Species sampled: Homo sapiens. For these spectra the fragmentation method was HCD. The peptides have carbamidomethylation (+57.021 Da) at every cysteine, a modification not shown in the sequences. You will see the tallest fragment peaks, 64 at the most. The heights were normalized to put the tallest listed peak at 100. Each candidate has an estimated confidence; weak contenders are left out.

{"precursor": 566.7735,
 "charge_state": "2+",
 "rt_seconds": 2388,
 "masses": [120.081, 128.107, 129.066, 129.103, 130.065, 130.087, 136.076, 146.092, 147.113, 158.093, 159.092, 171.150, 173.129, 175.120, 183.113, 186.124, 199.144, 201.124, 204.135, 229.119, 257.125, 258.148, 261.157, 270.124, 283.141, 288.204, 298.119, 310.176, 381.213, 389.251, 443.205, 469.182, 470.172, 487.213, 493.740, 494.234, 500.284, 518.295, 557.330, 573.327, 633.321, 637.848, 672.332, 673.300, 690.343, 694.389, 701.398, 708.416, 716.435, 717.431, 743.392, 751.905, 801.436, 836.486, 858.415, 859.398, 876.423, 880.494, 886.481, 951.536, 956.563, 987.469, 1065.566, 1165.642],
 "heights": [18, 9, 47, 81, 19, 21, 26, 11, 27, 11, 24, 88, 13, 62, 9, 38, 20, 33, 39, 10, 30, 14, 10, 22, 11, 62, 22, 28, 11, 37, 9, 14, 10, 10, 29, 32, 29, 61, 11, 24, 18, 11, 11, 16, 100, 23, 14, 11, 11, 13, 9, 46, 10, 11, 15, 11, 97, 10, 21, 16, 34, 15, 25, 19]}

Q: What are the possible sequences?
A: GAQWGDEGKGK
Confidence in the match: 99%

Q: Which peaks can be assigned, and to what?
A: b2 at 129.066, y1-H2O at 129.103, y1-NH3 at 130.087, y1 at 147.113, Imm-W at 159.092, y2-H2O at 186.124, y2 at 204.135, b3 at 257.125, y4 at 389.251, b4 at 443.205, y9-H2O++ at 493.740, y9-NH3++ at 494.234, y5-H2O at 500.284, y5 at 518.295, y6 at 633.321, y7-H2O at 672.332, y7 at 690.343, y8-H2O at 858.415, y8-NH3 at 859.398, y8 at 876.423

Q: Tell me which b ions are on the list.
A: b2, b3 and b4.

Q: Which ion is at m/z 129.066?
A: At m/z 129.066: b2, corresponding to the first 2 residues (GA), charge 1+.

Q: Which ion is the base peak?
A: Identity of m/z 690.343: y7 - the last 7 residues (GDEGKGK), charge 1+.